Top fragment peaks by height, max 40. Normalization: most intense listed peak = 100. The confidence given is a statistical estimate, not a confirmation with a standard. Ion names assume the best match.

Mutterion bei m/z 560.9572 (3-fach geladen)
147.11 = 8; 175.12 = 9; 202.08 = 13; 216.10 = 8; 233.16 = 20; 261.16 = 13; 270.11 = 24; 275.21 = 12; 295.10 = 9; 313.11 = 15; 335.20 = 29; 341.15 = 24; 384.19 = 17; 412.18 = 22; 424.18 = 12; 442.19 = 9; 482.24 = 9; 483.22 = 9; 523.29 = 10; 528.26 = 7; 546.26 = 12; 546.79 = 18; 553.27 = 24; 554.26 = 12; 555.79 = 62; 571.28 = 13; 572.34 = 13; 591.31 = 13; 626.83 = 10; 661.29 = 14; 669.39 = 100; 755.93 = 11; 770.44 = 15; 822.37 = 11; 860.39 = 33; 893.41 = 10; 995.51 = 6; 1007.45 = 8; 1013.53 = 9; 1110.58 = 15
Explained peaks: 147.11: y1 +K; 275.21: y2 +K; 572.34: y5 +PAE; 669.39: y6 +P; 335.20: y6^2; 770.44: y7 +T; 1013.53: y10 +GDA; 1110.58: y11 +P; 555.79: y11^2; 591.31: y12^2 +A; 626.83: y13^2 +A; 216.10: b2 +QS; 571.28: b6; 995.51: y10-H2O; 546.79: y11-H2O^2; 313.11: b3-NH3; 412.18: b4-NH3; 482.24: b5-H2O; 483.22: b5-NH3; 553.27: b6-H2O; 554.26: b6-NH3; 822.37: b9-H2O; 893.41: b10-H2O; 202.08: SN internal; 270.11: PGD internal; 341.15: APGD internal; 442.19: PGDAT internal; 523.29: PPAEK internal
Call: QSNVAAPGDATPPAEKK
How sure: 99%
Calculated mass: 1679.8479 Da | Explained intensity: 76% | Cleavages seen: 10 of 16 | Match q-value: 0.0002 | Protein: Serine/threonine-protein phosphatase 1 regulatory subunit 10 (PPP1R10, Q96QC0) | Location: 246-262 | Organism: Homo sapiens | Residues whose order the peaks leave open: Q1-S2, N3-V4, G8-A10, P13-E15

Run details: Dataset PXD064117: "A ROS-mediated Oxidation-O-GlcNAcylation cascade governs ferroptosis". Sample organism: Homo sapiens. FOXK2 immunoprecipitates digested by S-Trap with trypsin/LysC; OGT gel bands in-gel trypsin digested, C8 ZipTip cleanup. nanoAcquity UPLC C18 nanoLC on Orbitrap Fusion Lumos; HCD-product-dependent EThcD for FOXK2, HCD for OGT. Sample details: material: gel band of OGT protein; extract: SDS-PAGE in-gel trypsin digest. The enzyme used for digestion was trypsin. Precursors were fragmented using HCD; instrument: Orbitrap Fusion Lumos.